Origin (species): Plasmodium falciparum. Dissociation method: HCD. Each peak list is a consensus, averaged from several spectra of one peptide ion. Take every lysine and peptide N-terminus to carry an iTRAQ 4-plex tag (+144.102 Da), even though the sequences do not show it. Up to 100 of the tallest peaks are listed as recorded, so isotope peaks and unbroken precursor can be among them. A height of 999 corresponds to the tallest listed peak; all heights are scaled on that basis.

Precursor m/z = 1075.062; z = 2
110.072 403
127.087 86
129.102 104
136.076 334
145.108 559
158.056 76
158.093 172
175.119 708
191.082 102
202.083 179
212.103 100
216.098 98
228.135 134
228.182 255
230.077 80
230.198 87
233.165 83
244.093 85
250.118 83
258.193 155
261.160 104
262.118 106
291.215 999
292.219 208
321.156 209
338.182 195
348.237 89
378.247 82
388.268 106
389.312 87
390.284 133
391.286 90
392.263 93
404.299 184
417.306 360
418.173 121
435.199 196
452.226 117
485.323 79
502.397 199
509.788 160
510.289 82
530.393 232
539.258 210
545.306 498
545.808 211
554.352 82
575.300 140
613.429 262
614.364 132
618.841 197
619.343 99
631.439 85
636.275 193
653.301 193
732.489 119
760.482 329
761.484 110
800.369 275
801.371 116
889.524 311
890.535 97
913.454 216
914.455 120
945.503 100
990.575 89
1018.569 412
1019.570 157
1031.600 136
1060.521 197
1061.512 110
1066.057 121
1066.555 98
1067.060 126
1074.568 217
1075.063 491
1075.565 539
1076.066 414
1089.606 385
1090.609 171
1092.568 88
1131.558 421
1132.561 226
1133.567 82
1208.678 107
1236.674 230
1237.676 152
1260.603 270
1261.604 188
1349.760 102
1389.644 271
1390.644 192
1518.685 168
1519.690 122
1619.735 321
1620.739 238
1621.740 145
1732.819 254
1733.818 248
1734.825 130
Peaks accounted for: 175.119 = y1 +R, 338.182 = y2 +Y, 452.226 = y3 +N, 539.258 = y4 +S, 653.301 = y5 +N, 800.369 = y6 +F, 913.454 = y7 +L, 1060.521 = y8 +F, 1131.558 = y9 +A, 1260.603 = y10 +E, 1389.644 = y11 +E, 1518.685 = y12 +E, 1619.735 = y13 +T, 1732.819 = y14 +L, 417.306 = b1 +K, 530.393 = b2 +L, 631.439 = b3 +T, 760.482 = b4 +E, 889.524 = b5 +E, 1018.569 = b6 +E, 1089.606 = b7 +A, 545.306 = b7++, 1236.674 = b8 +F, 618.841 = b8++, 1349.760 = b9 +L, 158.093 = y1-NH3, 321.156 = y2-NH3, 435.199 = y3-NH3, 636.275 = y5-NH3, 613.429 = b3-H2O, 389.312 = a1, 502.397 = a2, 732.489 = a4, 990.575 = a6, 1208.678 = a8, 1066.057 = precursor-H2O++, 1075.063 = precursor++, 202.083 = int(NS), 233.165 = int(FL-CO), 261.160 = int(FL), 262.118 = int(FN), 136.076 = imm(Y), 145.108 = whole tag, 545.808 = b7++ iso1, 619.343 = b8++ iso1, 761.484 = b4 iso1, 801.371 = y6 iso1, 890.535 = b5 iso1, 914.455 = y7 iso1, 1019.570 = b6 iso1, 1061.512 = y8 iso1, 1066.555 = precursor-H2O++ iso1, 1067.060 = precursor-H2O++ iso2, 1075.565 = precursor++ iso1, 1076.066 = precursor++ iso2, 1090.609 = b7 iso1, 1132.561 = y9 iso1, 1133.567 = y9 iso2, 1237.676 = b8 iso1, 1261.604 = y10 iso1, 1390.644 = y11 iso1, 1519.690 = y12 iso1, 1620.739 = y13 iso1, 1621.740 = y13 iso2, 1733.818 = y14 iso1, 1734.825 = y14 iso2
Leading candidate: KLTEEEAFLFNSNYR
Probability: 0.99
Chemical formula: C92[13C]6H149N23[15N]2O29
Theoretical neutral mass: 2148.1095 Da
Share of listed intensity explained: 74%
Order not fixed by the main ion series: none